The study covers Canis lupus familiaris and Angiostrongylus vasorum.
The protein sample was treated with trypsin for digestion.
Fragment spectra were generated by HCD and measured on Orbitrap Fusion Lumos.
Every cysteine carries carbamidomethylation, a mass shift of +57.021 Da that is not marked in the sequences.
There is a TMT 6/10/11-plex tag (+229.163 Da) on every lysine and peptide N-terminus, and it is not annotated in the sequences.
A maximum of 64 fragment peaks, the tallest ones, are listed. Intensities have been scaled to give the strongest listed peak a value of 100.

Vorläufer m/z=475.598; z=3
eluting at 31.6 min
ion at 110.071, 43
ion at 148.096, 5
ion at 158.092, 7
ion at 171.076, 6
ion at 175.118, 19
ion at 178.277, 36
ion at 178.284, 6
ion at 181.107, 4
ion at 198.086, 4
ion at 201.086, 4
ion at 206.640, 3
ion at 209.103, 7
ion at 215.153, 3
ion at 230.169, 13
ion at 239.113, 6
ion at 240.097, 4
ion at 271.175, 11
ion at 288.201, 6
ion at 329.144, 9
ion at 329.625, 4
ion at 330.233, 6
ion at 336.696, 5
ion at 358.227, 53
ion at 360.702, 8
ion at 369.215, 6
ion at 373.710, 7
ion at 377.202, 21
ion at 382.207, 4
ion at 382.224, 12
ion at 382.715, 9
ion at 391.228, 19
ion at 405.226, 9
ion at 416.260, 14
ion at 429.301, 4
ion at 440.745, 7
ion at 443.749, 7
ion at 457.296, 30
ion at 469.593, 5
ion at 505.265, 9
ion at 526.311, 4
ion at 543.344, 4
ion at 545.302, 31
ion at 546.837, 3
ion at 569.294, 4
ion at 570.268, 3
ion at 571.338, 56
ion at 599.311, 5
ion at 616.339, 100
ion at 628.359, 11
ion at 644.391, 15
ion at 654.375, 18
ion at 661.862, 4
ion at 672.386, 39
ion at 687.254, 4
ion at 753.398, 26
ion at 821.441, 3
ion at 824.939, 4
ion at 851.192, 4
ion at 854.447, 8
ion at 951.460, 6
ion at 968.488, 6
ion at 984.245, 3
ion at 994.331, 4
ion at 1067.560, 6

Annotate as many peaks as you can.
ion	m/z
y1 +R	175.118
y2 +L	288.201
y3 +Q	416.260
y4 +E	545.302
y5 +A	616.339
y6 +H	753.398
y6++	377.202
y7 +T	854.447
y8 +N	968.488
y9 +V	1067.560
b1 +Q	358.227
b2 +V	457.296
b3 +N	571.338
b4 +T	672.386
b5++ +H	405.226
b6++ +A	440.745
b7++ +E	505.265
b8++ +Q	569.294
y1-NH3	158.092
y2-NH3	271.175
y5-NH3	599.311
y8-NH3	951.460
b4-H2O	654.375
a1	330.233
a2	429.301
a3	543.344
a4	644.391
prec-H2O+++	469.593
internal HA-CO	181.107
internal AE	201.086
internal HA	209.103
internal TH	239.113
internal AEQ	329.144
imm H	110.071
tag ion	230.169

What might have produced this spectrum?
QVNTHAEQLR (99%)